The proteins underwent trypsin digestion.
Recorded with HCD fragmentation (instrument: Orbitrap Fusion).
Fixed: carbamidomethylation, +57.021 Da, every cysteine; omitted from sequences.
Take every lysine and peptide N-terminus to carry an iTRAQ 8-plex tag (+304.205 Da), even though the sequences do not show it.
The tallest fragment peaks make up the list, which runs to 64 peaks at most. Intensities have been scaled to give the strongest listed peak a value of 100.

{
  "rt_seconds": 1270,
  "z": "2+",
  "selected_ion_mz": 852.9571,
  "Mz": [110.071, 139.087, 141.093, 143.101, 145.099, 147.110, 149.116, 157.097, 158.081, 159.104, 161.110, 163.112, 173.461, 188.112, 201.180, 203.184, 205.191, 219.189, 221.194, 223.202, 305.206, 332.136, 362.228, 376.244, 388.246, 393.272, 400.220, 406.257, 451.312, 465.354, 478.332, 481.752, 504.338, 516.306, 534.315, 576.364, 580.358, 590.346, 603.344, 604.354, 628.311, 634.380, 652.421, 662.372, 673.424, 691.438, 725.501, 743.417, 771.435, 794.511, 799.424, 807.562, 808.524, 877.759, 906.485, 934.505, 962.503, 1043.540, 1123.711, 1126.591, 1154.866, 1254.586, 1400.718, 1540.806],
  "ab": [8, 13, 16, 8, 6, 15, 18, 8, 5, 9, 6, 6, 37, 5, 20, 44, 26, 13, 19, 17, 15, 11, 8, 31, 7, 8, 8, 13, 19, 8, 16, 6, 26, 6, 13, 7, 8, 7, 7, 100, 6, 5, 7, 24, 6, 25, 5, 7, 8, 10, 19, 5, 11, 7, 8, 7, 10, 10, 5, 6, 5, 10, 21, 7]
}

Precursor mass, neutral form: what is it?
The m/z less the proton mass (1.00728), all multiplied by 2, is 1703.900 Da.

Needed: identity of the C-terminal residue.
Lysine (K)

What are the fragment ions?
y1 +K = 451.312 | y2 +E = 580.358 | y3 +Y = 743.417 | y4 +Y = 906.485 | y5 +H = 1043.540 | b1 +T = 406.257 | b2 +Q = 534.315 | b3 +Q = 662.372 | b4 +H = 799.424 | b4++ = 400.220 | b5 +Y = 962.503 | b5++ = 481.752 | b7 +YE = 1254.586 | b2-H2O = 516.306 | a3 = 634.380 | a4 = 771.435 | immonium H = 110.071

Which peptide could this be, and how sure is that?
TQQHYYEK
Reliability: 99%

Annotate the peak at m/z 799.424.
The peak at m/z 799.424 is assigned to b4, which represents the first 4 residues (TQQH), charge 1+.

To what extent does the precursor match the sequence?
The m/z should be 852.9619 in theory, so the error is -5.6 ppm.

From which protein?
Glycogen phosphorylase, muscle form (PYGM, P00489, Oryctolagus cuniculus), residues 71 to 78 (shared; other genes: 11).

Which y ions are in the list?
y1, y2, y3, y4 and y5.